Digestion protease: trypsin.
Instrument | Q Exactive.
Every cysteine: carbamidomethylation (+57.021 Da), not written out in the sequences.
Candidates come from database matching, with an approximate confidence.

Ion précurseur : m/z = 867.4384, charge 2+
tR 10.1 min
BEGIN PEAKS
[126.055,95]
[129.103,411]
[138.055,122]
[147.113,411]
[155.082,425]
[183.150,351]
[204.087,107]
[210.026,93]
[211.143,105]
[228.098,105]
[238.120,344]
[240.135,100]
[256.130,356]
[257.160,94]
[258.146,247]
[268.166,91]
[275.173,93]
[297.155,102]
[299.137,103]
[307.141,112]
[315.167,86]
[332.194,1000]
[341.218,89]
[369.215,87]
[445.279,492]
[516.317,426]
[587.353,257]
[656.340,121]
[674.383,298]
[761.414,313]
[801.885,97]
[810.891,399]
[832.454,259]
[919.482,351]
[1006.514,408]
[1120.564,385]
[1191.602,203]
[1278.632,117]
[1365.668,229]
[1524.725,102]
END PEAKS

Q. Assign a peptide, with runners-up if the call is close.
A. LPGTSSANSSASSAALGQK (almost certain)

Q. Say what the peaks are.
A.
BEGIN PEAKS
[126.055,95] [?]
[129.103,411] [y1-H2O]
[138.055,122] [?]
[147.113,411] [y1]
[155.082,425] [int. PG]
[183.150,351] [a2]
[204.087,107] [?]
[210.026,93] [?]
[211.143,105] [b2]
[228.098,105] [?]
[238.120,344] [int. PGT-H2O]
[240.135,100] [?]
[256.130,356] [int. PGT]
[257.160,94] [y2-H2O]
[258.146,247] [y2-NH3]
[268.166,91] [b3]
[275.173,93] [y2]
[297.155,102] [?]
[299.137,103] [?]
[307.141,112] [?]
[315.167,86] [y3-NH3]
[332.194,1000] [y3]
[341.218,89] [a4]
[369.215,87] [b4]
[445.279,492] [y4]
[516.317,426] [y5]
[587.353,257] [y6]
[656.340,121] [?]
[674.383,298] [y7]
[761.414,313] [y8]
[801.885,97] [y18-H2O++]
[810.891,399] [y18++]
[832.454,259] [y9]
[919.482,351] [y10]
[1006.514,408] [y11]
[1120.564,385] [y12]
[1191.602,203] [y13]
[1278.632,117] [y14]
[1365.668,229] [y15]
[1524.725,102] [?]
END PEAKS

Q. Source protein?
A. phosphoenolpyruvate carboxylase (PEPC17, I1LCU6), residues 401 to 419.

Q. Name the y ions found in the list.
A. y1, y2, y3, y4, y5, y6, y7, y8, y9, y10, y11, y12, y13, y14, y15 and y18.